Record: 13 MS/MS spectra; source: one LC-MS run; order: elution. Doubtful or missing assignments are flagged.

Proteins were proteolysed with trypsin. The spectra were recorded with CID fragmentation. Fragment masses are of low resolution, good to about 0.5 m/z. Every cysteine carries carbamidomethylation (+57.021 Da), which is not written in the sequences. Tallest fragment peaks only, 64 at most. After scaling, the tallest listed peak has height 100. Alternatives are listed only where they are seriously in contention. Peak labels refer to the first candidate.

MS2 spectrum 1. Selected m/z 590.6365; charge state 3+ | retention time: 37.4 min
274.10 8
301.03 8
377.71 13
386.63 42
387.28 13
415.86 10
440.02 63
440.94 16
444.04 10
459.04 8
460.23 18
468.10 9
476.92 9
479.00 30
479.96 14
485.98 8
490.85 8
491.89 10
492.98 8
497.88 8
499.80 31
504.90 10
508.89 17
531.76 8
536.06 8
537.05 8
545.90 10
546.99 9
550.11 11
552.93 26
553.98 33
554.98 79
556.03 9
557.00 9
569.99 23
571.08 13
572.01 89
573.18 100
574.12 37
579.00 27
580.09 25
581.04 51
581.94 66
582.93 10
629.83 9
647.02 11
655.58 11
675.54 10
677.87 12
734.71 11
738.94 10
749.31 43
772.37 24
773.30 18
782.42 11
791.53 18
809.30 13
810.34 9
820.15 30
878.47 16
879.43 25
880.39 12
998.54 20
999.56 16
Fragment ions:
274.10  y2 +VR
460.23  y4 +GE
772.37  y7 +PSQ
386.63  y7++
677.87  y12++
734.71  y13++ +I
791.53  y14++ +N
820.15  y15++ +G
782.42  b7
998.54  b9 +TD
499.80  b9++
749.31  b14++
485.98  y9-H2O++
675.54  b13-H2O++ or y6
Possible sequences:
  MGNIRPITDPSQGEVR, high, 99%
Error: -0.8 ppm
Observed mass: 1768.888 Da

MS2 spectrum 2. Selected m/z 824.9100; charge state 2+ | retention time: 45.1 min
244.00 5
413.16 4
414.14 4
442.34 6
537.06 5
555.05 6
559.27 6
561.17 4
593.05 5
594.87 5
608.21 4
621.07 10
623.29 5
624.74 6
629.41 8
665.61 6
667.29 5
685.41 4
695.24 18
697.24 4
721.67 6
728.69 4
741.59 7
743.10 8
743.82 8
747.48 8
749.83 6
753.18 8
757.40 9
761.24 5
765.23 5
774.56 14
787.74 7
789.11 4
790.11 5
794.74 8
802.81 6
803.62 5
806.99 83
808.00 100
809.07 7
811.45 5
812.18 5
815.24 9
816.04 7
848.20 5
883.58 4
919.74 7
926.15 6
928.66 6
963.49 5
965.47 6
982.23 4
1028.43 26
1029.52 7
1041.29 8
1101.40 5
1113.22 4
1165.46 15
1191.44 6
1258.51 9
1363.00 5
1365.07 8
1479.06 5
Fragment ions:
667.29  y5
1028.43  y8 +PTY
1165.46  y9 +H
413.16  b6
1258.51  b13
695.24  b14++ +M
621.07  b8 or b13-H2O++
1029.52  y8 iso1
Possible sequences:
  AAAAGAAHPTYFEMIK, high, 99%
Error: -1.5 ppm
Observed mass: 1647.805 Da

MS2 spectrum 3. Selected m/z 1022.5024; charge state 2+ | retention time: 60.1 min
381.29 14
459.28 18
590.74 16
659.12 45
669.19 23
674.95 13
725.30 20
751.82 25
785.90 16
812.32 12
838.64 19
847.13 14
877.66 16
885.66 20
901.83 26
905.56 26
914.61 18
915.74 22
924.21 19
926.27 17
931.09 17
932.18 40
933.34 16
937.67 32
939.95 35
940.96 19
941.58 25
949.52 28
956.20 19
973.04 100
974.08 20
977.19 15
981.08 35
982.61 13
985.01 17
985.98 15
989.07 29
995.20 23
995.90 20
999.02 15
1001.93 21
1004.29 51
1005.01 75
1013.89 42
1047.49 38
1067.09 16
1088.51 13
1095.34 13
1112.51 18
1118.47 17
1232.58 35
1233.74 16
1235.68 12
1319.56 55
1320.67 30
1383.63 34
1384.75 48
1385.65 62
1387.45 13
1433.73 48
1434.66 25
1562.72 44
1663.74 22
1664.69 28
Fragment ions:
459.28  y4
1047.49  y9
1118.47  y10 +A
1232.58  y11 +N
1319.56  y12 +S
1433.73  y13 +N
1562.72  y14 +E
1663.74  y15 +T
973.04  y18++ +PAL
381.29  b4
725.30  b7 +TEN
812.32  b8 +S
1112.51  b11 +NAD
1385.65  b13 +CL
1013.89  precursor-H2O++
1233.74  y11 iso1
1320.67  y12 iso1
1434.66  y13 iso1
1664.69  y15 iso1
Possible sequences:
  VPALTENSNADCLAEQLAK, high, 99%
Error: -2.0 ppm
Observed mass: 2042.990 Da

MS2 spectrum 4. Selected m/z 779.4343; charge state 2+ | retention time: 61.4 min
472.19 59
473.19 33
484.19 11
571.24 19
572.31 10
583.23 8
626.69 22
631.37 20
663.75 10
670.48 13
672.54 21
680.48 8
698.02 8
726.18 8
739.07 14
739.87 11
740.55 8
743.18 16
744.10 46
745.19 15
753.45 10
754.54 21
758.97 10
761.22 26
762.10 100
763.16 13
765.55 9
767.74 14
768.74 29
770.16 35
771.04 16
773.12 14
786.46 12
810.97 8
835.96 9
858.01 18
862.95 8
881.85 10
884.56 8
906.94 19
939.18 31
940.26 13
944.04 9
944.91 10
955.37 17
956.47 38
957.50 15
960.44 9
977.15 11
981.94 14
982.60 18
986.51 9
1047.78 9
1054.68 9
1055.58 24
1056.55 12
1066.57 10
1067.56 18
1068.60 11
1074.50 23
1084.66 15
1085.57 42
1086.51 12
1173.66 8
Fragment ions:
631.37  y7
960.44  y10 +DTI
1074.50  y11 +N
1173.66  y12 +V
484.19  b5
1085.57  b11
1067.56  b11-H2O
770.16  precursor-H2O++
1068.60  b11-H2O iso1
1086.51  b11 iso1
Possible sequences:
  VTALVNDTIGTLAGGR, fairly high, 90%
Error: +1.2 ppm
Observed mass: 1556.854 Da

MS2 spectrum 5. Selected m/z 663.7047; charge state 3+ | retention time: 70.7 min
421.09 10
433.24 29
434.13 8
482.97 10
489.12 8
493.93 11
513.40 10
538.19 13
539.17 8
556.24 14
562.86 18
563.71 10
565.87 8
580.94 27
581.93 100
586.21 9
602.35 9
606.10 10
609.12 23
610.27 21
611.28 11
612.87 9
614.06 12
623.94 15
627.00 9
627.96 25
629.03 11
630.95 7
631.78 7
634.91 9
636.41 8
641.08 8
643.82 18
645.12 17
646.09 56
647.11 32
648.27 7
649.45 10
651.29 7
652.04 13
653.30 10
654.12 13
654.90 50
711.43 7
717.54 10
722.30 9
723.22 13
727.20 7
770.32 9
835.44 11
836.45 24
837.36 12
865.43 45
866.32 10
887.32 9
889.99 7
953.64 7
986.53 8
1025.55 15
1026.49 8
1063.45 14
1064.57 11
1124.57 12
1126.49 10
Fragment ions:
865.43  y8
433.24  y8++
482.97  y9++ +V
1025.55  b11
513.40  b11++
1124.57  b12 +V
562.86  b12++
651.29  b7-H2O
538.19  b6-H2O or y5-H2O
556.24  y5 or b6
717.54  y14++ or b15++
866.32  y8 iso1
1026.49  b11 iso1
Possible sequences:
  AGQLADIDAAVVPLVPTNPK, fairly high, 90%
Error: -1.0 ppm
Observed mass: 1988.092 Da

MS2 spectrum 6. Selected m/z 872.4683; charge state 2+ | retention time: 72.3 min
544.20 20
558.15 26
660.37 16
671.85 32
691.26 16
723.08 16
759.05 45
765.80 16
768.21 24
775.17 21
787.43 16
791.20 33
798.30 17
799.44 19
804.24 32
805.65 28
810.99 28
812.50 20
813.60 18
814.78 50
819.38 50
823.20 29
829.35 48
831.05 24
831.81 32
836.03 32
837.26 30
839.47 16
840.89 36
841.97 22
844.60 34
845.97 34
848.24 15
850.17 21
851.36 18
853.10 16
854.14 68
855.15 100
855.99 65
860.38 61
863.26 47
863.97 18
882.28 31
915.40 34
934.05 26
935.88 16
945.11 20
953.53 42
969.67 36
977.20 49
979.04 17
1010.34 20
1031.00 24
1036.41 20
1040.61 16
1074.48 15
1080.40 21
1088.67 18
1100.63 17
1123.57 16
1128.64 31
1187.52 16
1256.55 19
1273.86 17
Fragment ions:
799.44  y7
1128.64  y10 +EEA
1256.55  y11 +Q
759.05  y13++ +LM[+15.9949]
823.20  y14++ +Q
863.26  precursor-H2O++
Possible sequences:
  VQLM[+15.9949]QEEAQLGQLLK, high, 98%
Error: -0.9 ppm
Observed mass: 1742.922 Da

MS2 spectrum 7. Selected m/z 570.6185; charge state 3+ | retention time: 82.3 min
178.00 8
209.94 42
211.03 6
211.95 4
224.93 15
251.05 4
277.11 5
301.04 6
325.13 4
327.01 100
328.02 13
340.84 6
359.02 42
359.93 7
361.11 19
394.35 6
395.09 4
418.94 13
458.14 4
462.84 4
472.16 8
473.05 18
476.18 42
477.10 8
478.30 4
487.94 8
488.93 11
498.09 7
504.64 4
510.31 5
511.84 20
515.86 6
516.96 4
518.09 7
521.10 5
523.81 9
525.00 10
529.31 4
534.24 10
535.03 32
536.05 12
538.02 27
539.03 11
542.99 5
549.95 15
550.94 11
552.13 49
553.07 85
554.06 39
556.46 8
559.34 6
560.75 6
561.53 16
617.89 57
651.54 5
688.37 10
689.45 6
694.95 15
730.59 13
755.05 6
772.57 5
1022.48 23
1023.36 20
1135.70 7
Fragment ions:
361.11  y3 +SVR
476.18  y4 +D
688.37  y6 +LV
394.35  y7++ +V
694.95  y12++
730.59  y13++ +A
251.05  b2 +SY
418.94  b4 +AP
1022.48  b9
511.84  b9++
617.89  b11++ +LV
458.14  y4-H2O
559.34  b10-H2O++
477.10  y4 iso1
Possible sequences:
  SYAPEM[+15.9949]VEVLVDSVR, fairly high, 90%
Error: -0.3 ppm
Observed mass: 1708.834 Da

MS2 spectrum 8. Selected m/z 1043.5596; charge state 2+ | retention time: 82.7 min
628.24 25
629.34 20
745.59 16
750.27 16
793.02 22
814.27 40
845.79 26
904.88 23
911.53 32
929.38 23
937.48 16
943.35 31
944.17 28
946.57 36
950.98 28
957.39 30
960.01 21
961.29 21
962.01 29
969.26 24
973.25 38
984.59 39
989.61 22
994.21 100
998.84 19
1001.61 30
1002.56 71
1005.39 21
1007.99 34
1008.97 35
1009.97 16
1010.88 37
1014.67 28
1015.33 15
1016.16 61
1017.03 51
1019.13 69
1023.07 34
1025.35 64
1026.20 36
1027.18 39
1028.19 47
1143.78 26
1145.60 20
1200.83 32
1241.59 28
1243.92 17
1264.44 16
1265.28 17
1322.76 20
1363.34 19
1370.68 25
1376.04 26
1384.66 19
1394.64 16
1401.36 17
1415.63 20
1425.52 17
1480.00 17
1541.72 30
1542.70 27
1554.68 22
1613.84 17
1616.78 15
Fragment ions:
911.53  y9
1010.88  y10 +V
1370.68  y14
1613.84  y17 +AGD
957.39  b11-H2O
Possible sequences:
  SQDAAAGDGTTTVVVIAGALLR, very low, 30%
  SQDAAAGDGTTTVVVLAGALLR, very low, 30%
  anything else, low, 40%
Mass alone cannot separate the I and L versions.
Observed mass: 2085.105 Da

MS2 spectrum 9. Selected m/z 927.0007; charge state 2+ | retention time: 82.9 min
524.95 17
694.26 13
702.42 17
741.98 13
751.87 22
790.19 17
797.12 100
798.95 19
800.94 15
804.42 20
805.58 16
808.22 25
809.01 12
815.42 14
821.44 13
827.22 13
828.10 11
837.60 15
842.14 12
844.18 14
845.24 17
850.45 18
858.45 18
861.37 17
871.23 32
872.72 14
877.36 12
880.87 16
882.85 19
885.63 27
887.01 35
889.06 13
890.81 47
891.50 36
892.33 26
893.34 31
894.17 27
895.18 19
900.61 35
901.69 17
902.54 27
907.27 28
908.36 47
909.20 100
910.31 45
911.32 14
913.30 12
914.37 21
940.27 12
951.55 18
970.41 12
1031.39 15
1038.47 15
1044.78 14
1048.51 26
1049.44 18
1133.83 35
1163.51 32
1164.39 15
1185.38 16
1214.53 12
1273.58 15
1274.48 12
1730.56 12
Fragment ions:
804.42  y7
951.55  y8 +F
1038.47  y9 +S
797.12  y15++
702.42  b7
815.42  b8 +I
902.54  b9 +S
1163.51  b11 +FN
1164.39  b11 iso1
Possible sequences:
  LFPASSVISFNPAIFSR, fairly high, 90%
Error: -0.8 ppm
Observed mass: 1851.987 Da

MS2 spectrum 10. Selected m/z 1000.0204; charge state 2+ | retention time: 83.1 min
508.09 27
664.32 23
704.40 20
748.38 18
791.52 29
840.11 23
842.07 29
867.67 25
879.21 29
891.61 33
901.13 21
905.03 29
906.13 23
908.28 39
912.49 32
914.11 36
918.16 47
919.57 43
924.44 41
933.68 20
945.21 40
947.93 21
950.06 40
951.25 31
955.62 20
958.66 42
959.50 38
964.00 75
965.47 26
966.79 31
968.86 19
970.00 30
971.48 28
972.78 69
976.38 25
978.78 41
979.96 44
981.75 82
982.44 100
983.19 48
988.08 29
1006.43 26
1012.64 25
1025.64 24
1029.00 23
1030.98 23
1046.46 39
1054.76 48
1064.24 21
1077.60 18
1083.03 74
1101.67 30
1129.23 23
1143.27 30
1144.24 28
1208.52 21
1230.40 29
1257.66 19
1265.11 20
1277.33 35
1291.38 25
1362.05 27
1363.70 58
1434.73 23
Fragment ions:
508.09  y4
704.40  y6 +PV
791.52  y7 +S
919.57  y8 +Q
1006.43  y9 +S
1363.70  y12 +PLF
1208.52  b10
Possible sequences:
  YIIMDPLFSQSPVGYIR, fairly high, 90%
Error: -1.1 ppm
Observed mass: 1998.026 Da

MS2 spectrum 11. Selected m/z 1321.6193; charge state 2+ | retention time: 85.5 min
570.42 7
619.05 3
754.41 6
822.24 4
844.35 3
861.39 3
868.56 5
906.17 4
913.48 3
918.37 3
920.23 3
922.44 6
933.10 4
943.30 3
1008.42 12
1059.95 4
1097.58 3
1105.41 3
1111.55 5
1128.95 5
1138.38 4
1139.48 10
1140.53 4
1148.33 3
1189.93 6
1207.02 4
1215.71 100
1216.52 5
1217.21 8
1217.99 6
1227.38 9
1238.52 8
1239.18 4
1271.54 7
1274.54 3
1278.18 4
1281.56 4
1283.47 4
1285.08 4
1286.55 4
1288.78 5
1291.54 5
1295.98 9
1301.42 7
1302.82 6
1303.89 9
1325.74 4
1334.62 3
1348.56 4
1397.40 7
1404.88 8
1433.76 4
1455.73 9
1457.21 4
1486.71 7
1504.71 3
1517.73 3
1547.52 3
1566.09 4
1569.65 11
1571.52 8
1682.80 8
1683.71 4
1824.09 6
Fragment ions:
822.24  y8
1008.42  y9 +W
1139.48  y10 +M
1238.52  y11 +V
1569.65  y14 +DES
1682.80  y15 +L
1215.71  y21++
1486.71  b13-NH3
1140.53  y10 iso1
1683.71  y15 iso1
Possible sequences:
  LVPFNPEYLDESVMWTESSDVGK, fairly high, 90%
Error: -0.7 ppm
Observed mass: 2641.224 Da

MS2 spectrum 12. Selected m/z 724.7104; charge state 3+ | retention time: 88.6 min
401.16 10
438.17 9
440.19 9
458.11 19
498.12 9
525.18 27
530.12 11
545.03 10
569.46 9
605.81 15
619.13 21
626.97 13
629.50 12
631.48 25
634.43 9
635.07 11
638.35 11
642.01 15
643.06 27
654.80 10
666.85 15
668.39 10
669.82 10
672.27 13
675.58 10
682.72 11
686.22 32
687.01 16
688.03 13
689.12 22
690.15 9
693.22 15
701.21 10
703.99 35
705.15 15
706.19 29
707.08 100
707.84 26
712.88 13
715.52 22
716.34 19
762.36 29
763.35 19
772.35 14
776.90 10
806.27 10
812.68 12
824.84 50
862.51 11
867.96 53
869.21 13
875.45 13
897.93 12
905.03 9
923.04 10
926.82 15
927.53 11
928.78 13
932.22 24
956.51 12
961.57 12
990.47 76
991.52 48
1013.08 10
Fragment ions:
824.84  y16++
867.96  y17++ +S
932.22  y18++ +Q
438.17  b4
525.18  b5 +S
862.51  b16++
897.93  b17++ +A
Possible sequences:
  [-17.0265]-QVVQSPENDIVYVVGIAGSSK, fairly high, 90%
Error: -0.8 ppm
Observed mass: 2171.109 Da

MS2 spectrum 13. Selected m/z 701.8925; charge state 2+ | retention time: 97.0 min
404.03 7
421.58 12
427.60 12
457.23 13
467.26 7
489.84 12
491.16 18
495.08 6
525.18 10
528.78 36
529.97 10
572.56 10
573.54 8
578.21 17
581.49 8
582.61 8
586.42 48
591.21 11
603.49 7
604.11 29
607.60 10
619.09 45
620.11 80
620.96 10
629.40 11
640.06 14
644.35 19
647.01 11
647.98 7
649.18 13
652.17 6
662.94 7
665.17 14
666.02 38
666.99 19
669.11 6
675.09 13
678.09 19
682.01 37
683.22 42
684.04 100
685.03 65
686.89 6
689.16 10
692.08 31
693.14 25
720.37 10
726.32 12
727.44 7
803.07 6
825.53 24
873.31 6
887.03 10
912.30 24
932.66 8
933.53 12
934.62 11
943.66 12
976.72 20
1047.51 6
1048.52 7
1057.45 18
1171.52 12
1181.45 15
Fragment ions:
404.03  y4
491.16  y5 +S
578.21  y6 +S
726.32  b7
825.53  b8 +V
912.30  b9 +S
1181.45  b12-H2O
1171.52  y12-NH3 or a12
727.44  b7 iso1
Possible sequences:
  [+42.0106]-ATVLEGLVSSSLGK, fairly high, 90%
Error: -0.8 ppm
Observed mass: 1401.770 Da